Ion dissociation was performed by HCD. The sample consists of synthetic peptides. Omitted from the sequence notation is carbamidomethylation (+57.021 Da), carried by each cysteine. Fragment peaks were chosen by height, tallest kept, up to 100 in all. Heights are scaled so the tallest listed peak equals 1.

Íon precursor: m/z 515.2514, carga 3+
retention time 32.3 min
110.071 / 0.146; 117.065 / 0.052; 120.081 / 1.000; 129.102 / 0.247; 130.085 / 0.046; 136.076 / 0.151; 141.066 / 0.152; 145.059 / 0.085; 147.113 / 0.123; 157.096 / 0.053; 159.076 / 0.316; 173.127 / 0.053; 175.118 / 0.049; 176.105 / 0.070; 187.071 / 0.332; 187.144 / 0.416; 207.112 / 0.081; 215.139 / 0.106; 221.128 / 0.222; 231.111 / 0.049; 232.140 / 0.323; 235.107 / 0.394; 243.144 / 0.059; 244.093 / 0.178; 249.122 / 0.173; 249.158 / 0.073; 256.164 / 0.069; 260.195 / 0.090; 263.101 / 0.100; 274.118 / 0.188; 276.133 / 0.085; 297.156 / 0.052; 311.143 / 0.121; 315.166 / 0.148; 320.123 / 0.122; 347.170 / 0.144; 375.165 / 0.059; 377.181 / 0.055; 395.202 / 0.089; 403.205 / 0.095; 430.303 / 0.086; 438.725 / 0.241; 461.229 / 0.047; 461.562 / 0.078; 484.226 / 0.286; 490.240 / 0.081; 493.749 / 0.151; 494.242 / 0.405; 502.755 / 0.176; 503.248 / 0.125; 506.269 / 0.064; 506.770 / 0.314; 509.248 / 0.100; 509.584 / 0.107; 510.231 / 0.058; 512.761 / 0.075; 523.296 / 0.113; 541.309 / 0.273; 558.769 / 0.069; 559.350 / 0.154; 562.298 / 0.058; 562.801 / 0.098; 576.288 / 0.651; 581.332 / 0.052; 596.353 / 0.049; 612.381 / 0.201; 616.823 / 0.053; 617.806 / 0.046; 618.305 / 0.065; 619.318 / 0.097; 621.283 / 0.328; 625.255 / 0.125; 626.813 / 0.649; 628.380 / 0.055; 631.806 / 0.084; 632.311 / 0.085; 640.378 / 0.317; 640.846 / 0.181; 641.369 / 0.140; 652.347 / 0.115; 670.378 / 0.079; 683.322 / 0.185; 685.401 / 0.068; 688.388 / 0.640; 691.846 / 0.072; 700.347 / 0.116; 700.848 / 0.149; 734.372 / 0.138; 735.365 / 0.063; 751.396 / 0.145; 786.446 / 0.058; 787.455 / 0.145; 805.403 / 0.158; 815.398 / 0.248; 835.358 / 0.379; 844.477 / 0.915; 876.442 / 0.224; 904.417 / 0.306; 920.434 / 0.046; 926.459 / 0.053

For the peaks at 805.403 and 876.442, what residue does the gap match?
The difference is 71.039, which corresponds to alanine (A), residue mass 71.037.

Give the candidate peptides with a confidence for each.
GSFTFQAALHHDGR
Posterior probability: 99%

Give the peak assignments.
y1 at 175.118, y2 at 232.140, y3 at 347.170, y4 at 484.226, y5 at 621.283, y5^2+ at 311.143, y6 at 734.372, y7 at 805.403, y7^2+ at 403.205, y8 at 876.442, y8^2+ at 438.725, y9^2+ at 502.755, y10^2+ at 576.288, y11^2+ at 626.813, y12^2+ at 700.347, b2 at 145.059, y9-18^2+ at 493.749, y9-17^2+ at 494.242, y11-18^2+ at 617.806, y11-17^2+ at 618.305, b3-18 at 274.118, b4-18 at 375.165, a2 at 117.065, prec-18^3+ at 509.248, internal-AAL at 256.164, internal-TFQ at 377.181, immonium H at 110.071, immonium F at 120.081, prec-18^3+ 13C at 509.584, y12^2+ 13C at 700.848